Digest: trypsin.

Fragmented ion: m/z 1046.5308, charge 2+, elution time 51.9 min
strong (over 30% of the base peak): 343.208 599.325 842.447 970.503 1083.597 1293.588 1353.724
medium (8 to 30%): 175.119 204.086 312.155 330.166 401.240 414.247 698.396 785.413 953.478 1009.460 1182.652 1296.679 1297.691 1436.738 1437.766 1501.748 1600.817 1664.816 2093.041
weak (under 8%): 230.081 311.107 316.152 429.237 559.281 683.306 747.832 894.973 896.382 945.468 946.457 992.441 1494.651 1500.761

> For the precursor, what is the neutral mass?
The expression (m/z − 1.00728) × 2 evaluates to 2091.047 Da.

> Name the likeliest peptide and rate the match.
ITDVYM[+15.9949]GNVLQGSVGQAPAR (confidence 99%)

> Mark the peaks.
175.119,y1+
311.107,int(YM[+15.9949])
312.155,b3-H2O+
316.152,int(TDV)
330.166,b3+
343.208,y3+
401.240,a4+
414.247,y4+
429.237,b4+
599.325,y6+
698.396,y7+
785.413,y8+
842.447,y9+
945.468,b9-CH4SO+
953.478,y10-NH3+
970.503,y10+
992.441,b9-NH3+
1009.460,b9+
1083.597,y11+
1182.652,y12+
1296.679,y13+
1297.691,y13+ isotope
1353.724,y14+
1500.761,y15+

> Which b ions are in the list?
b3, b4 and b9.

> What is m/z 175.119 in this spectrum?
The ion y1+ accounts for m/z 175.119: the last residue (R), charge 1+.

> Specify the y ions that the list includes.
y1, y3, y4, y6, y7, y8, y9, y10, y11, y12, y13, y14 and y15.

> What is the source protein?
acetyl-CoA C-acetyltransferase (SMACR_04779, A0A8S9A127), residues 82 to 101.